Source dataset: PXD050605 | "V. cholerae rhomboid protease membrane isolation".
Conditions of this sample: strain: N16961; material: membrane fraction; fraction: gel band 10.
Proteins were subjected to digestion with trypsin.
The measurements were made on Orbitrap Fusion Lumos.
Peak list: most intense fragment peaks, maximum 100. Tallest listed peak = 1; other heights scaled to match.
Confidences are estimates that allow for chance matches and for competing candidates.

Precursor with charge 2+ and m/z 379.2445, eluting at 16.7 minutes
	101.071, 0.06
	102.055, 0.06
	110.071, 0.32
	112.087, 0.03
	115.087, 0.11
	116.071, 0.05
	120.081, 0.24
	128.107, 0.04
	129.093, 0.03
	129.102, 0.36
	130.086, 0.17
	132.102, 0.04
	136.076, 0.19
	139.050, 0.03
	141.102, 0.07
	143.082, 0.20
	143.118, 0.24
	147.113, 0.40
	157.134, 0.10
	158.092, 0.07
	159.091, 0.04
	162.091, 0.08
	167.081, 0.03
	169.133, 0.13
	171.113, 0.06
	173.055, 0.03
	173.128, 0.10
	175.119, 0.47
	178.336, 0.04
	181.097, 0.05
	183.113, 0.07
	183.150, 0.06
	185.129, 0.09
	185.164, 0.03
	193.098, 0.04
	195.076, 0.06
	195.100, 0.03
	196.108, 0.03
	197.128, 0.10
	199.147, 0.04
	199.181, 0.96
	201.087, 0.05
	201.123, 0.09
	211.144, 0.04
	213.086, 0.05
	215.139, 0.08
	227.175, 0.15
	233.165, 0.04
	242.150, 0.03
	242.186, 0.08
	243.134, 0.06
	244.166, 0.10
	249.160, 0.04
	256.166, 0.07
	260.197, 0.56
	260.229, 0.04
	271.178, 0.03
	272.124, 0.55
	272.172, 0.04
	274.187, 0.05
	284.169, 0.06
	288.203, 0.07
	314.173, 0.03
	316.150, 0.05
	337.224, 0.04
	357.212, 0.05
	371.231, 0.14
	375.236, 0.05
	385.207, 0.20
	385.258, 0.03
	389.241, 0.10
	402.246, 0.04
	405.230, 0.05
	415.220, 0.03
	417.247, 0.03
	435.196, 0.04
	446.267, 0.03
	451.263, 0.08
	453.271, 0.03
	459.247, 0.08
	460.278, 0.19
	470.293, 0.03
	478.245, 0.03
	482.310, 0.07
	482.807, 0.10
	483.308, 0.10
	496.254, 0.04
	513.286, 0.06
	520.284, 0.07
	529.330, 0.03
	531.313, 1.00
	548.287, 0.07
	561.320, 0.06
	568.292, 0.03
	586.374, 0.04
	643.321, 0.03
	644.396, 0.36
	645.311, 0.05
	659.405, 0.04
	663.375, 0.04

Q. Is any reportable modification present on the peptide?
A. No reportable modification.

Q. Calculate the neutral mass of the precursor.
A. Neutral mass = 2 × (m/z − 1.00728) = 756.474 Da.

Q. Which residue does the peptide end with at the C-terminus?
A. K, that is, lysine.

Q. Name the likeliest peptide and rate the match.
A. LLAAELK
Confidence: 99%
Not ruled out: none

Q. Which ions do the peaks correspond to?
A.
* 102.055 = imm(E)
* 129.102 = y(1)-H2O
* 130.086 = y(1)-NH3
* 147.113 = y(1)
* 199.181 = a(2)
* 227.175 = b(2)
* 242.186 = y(2)-H2O
* 256.166 = internal LAA
* 260.197 = y(2)
* 272.124 = internal AAE
* 314.173 = internal AEL
* 371.231 = y(3)-H2O
* 385.207 = internal LAAE
* 389.241 = y(3)
* 460.278 = y(4)
* 531.313 = y(5)
* 644.396 = y(6)

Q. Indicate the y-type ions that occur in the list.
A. y1, y2, y3, y4, y5 and y6.

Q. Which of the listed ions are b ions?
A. b2.

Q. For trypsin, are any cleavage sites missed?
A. The peptide contains none.